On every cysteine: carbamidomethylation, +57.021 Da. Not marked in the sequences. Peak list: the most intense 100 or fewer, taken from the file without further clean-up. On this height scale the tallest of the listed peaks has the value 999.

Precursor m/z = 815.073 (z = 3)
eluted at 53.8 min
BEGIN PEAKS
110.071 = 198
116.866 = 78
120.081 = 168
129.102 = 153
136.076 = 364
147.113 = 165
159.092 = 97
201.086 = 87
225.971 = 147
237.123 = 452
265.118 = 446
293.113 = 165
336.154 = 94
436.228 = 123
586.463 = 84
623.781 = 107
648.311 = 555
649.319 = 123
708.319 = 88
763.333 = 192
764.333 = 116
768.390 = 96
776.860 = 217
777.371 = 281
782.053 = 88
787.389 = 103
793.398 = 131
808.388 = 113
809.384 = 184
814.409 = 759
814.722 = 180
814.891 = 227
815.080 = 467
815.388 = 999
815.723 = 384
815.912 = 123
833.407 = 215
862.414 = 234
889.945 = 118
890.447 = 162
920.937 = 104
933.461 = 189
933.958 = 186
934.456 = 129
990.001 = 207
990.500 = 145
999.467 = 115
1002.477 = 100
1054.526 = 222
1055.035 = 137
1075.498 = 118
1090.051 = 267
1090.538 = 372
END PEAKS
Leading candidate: TYAELSILHSDTLHVDPDNFR (99%)
Calculated mass: 2442.1816 Da | Matched intensity: 50% | Bonds covered: 13 of 20 | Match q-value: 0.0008 | Measured neutral mass: 2442.197 Da | Order not shown by the fragments: T1-Y2, S10-L13, P17-D18, N19-R21
Peak labels:
- y3, 436.228
- y5, 648.311
- y6, 763.333
- y7, 862.414
- y8, 999.467
- y12^2, 708.319
- y13^2, 776.860
- y14^2, 833.407
- y15^2, 889.945
- y16^2, 933.461
- y17^2, 990.001
- y18^2, 1054.526
- y19^2, 1090.051
- b2, 265.118
- b3, 336.154
- a2, 237.123
- p-17^3, 809.384
- AE internal, 201.086
- imm. H, 110.071
- imm. F, 120.081
- imm. Y, 136.076
- y5 M+1, 649.319
- y6 M+1, 764.333
- y15^2 M+1, 890.447
- y16^2 M+1, 933.958
- y16^2 M+2, 934.456
- y17^2 M+1, 990.500
- y18^2 M+1, 1055.035

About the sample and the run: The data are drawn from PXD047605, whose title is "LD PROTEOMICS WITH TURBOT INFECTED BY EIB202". The sample under study is from Scophthalmus maximus. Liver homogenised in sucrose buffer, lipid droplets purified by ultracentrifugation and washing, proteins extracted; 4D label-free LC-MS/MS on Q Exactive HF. The sample: material: liver lipid droplets; time: 48 hours post-injection; treatment: PBS injection (control). The peptides result from digestion with trypsin. Setup: Q Exactive HF, HCD.